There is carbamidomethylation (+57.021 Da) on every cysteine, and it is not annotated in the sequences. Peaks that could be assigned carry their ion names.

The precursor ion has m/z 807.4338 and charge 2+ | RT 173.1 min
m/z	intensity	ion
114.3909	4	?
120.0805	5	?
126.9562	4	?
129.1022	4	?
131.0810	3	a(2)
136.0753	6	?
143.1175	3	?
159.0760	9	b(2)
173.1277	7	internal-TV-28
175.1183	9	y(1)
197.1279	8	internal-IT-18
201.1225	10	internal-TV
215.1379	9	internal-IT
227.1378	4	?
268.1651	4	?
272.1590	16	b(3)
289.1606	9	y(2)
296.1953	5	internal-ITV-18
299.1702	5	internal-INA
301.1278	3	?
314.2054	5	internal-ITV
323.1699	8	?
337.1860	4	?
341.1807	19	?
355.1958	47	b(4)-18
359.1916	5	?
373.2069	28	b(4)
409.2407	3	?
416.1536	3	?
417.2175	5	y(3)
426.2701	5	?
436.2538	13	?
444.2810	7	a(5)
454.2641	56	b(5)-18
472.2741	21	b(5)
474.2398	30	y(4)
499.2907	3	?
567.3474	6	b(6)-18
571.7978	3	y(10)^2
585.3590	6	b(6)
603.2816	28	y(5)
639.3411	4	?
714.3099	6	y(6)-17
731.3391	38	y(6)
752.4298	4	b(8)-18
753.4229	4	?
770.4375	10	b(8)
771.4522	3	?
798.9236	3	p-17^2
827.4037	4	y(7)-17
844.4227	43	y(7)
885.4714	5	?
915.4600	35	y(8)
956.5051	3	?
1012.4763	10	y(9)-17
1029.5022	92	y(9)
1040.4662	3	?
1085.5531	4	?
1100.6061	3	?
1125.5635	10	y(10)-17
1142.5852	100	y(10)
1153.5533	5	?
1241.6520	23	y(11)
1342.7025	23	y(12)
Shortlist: {"SAITVINALQEGQNR": "near certain, 99%"}
Molecular formula: C67H116N22O24
Mass error: -0.1 ppm
Backbone bonds with an ion: 13 of 14
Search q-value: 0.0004
Measured neutral mass: 1612.853 Da

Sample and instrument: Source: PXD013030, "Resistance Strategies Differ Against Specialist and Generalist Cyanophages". Conditions of this sample: organism: Synechococcus; treatment: cyanophage infection. Proteins were proteolysed with trypsin. Measured on Q Exactive (HCD).